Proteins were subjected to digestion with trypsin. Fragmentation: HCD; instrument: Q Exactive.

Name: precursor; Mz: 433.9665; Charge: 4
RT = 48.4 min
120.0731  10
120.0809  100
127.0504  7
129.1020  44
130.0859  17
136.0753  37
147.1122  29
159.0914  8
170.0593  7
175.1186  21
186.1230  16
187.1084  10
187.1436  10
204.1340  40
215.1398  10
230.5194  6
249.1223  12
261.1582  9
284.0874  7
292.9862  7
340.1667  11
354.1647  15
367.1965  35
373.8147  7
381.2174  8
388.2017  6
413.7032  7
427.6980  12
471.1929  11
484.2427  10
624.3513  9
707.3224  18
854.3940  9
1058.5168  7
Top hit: FEGHVHFLGQDVYGK
Posterior probability: 99%
Also possible: -
PTMs: none
Formula: C81H113N21O22
Monoisotopic mass: 1731.8369 Da
Backbone bonds with an ion: 7 of 14
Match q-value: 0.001
Order not shown by the fragments: F1-H4, V5-H6, G9-V12
What each peak is:
120.0731  10 "none"
120.0809  100 "Imm-F"
127.0504  7 "none"
129.1020  44 "y1-H2O"
130.0859  17 "y1-NH3"
136.0753  37 "Imm-Y"
147.1122  29 "y1"
159.0914  8 "none"
170.0593  7 "none"
175.1186  21 "none"
186.1230  16 "y2-H2O"
187.1084  10 "y2-NH3"
187.1436  10 "none"
204.1340  40 "y2"
215.1398  10 "none"
230.5194  6 "none"
249.1223  12 "a2"
261.1582  9 "internal-FL"
284.0874  7 "none"
292.9862  7 "none"
340.1667  11 "none"
354.1647  15 "b6++"
367.1965  35 "y3"
373.8147  7 "none"
381.2174  8 "none"
388.2017  6 "none"
413.7032  7 "none"
427.6980  12 "b7++"
471.1929  11 "b4"
484.2427  10 "b8++"
624.3513  9 "none"
707.3224  18 "b6"
854.3940  9 "b7"
1058.5168  7 "none"